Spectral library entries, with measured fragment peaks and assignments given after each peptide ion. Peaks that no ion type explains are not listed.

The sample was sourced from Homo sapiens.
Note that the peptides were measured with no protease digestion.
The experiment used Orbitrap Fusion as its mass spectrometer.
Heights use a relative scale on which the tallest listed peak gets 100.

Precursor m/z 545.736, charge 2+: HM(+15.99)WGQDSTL
84.044 / 5% "Q-NH3 immonium"
86.096 / 24% "L/I immonium"
88.039 / 2% "D immonium"
101.071 / 3% "Q immonium"
110.071 / 18% "H immonium"
132.102 / 22% "y1"
159.092 / 2% "W immonium"
171.077 / 4% "internal-ST-H2O"
186.087 / 1% "internal-GQ"
189.087 / 2% "internal-ST"
215.139 / 6% "y2-H2O"
221.104 / 10% "b2-CH4SO"
233.150 / 22% "y2"
285.102 / 15% "b2"
306.127 / 2% "internal-M(+15.99)W-CO"
320.182 / 2% "y3"
334.123 / 2% "internal-M(+15.99)W"
377.636 / 2% "b6-NH3 2+"
407.183 / 5% "b3-CH4SO"
435.209 / 2% "y4"
453.172 / 2% "b3-H2O"
464.205 / 1% "b4-CH4SO"
592.263 / 3% "b5-CH4SO"
656.262 / 24% "b5"
707.290 / 8% "b6-CH4SO"
771.286 / 35% "b6"
794.322 / 5% "b7-CH4SO"
840.310 / 29% "b7-H2O"
858.319 / 41% "b7"
931.373 / 4% "a8"
941.357 / 100% "b8-H2O"
959.367 / 48% "b8"
1090.466 / 32% "precursor"
Certainty: almost certain

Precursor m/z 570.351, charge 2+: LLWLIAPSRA
86.096 / 23% "L/I immonium"
141.102 / 3% "internal-AP-CO"
159.092 / 50% "W immonium"
169.097 / 1% "internal-AP"
185.092 / 1% "internal-PS"
185.129 / 1% "internal-IA"
199.181 / 18% "a2"
227.176 / 14% "b2"
229.130 / 2% "y2-NH3"
272.176 / 16% "internal-LW-CO"
298.211 / 1% "internal-LIA"
300.171 / 16% "internal-LW"
316.161 / 2% "y3-NH3"
341.193 / 1% "internal-PSR"
412.230 / 2% "y4-H2O"
413.215 / 13% "y4-NH3"
413.255 / 30% "b3"
430.241 / 46% "y4"
484.252 / 5% "y5-NH3"
484.292 / 2% "internal-WLIA"
498.344 / 4% "a4"
501.278 / 76% "y5"
525.828 / 2% "b9 2+"
526.339 / 28% "b4"
561.345 / 2% "precursor-H2O 2+"
611.429 / 4% "a5"
614.362 / 100% "y6"
639.423 / 24% "b5"
682.464 / 1% "a6"
710.460 / 22% "b6"
727.445 / 62% "y7"
896.499 / 5% "y8-NH3"
913.524 / 83% "y8"
1026.612 / 3% "y9"
1139.699 / 65% "precursor"
Certainty: almost certain

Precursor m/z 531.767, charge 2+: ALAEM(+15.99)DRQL
86.097 / 10% "L/I immonium"
157.134 / 14% "a2"
173.092 / 1% "internal-AE-CO"
185.129 / 9% "b2"
201.087 / 1% "internal-AE"
256.166 / 2% "b3"
416.262 / 3% "y3"
614.327 / 3% "y5-CH4SO"
678.325 / 7% "y5"
743.369 / 5% "y6-CH4SO"
803.372 / 1% "b7"
807.366 / 9% "y6"
814.405 / 13% "y7-CH4SO"
861.380 / 1% "y7-NH3"
878.403 / 31% "y7"
931.432 / 7% "b8"
991.493 / 2% "y8"
1062.527 / 100% "precursor"
Certainty: almost certain

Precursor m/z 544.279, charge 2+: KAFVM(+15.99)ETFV
84.045 / 6% "E-H2O immonium"
84.081 / 18% "K-NH3 immonium"
102.055 / 5% "E immonium"
118.087 / 32% "y1"
120.082 / 56% "F immonium"
183.114 / 3% "b2-NH3"
200.140 / 3% "b2"
219.115 / 3% "internal-AF"
265.157 / 19% "y2"
277.087 / 3% "internal-M(+15.99)E"
347.210 / 3% "b3"
412.207 / 4% "b7 2+"
446.281 / 11% "b4"
529.319 / 4% "b5-CH4SO"
593.316 / 4% "b5"
722.360 / 7% "b6"
759.407 / 4% "b7-CH4SO"
805.400 / 30% "b7-H2O"
823.410 / 40% "b7"
906.484 / 3% "b8-CH4SO"
942.482 / 12% "a8"
952.469 / 18% "b8-H2O"
970.480 / 93% "b8"
1087.559 / 100% "precursor"
Certainty: almost certain